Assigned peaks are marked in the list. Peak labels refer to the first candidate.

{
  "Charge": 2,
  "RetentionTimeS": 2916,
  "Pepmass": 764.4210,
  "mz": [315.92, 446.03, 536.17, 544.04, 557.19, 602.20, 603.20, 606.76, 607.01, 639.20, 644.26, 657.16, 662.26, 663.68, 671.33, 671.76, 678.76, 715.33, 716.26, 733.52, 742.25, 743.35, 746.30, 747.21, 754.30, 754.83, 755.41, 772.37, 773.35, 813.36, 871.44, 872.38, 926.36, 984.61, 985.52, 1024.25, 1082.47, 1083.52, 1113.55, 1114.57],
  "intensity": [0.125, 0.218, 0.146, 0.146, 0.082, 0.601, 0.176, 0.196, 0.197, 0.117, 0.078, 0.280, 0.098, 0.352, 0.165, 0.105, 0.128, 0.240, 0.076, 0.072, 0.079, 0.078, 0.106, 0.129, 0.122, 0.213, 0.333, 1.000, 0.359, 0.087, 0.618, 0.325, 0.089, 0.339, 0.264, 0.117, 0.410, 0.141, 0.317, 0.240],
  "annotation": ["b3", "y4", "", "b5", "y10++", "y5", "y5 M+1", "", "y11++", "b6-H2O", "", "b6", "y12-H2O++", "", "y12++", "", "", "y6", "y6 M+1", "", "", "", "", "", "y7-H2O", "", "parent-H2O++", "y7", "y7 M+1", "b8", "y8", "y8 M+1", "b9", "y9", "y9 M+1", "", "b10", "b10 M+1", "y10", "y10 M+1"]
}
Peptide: GEEVEIVGIRPTTK
Reliability: high, 99%
Modifications: none; Calculated monoisotopic mass: 1526.8304 Da; Error: -1.9 ppm; Share of listed intensity explained: 80%; Cleavages seen: 9 of 13; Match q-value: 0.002

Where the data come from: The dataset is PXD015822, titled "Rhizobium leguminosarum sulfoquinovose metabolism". Material from Rhizobium cf. leguminosarum was analysed. The sample: material: whole cell lysate; treatment: sulfoquinovose. The protease used was trypsin. The spectra come from LTQ Orbitrap Elite, and fragmentation was by CID. Fragment m/z values are accurate only to about 0.5.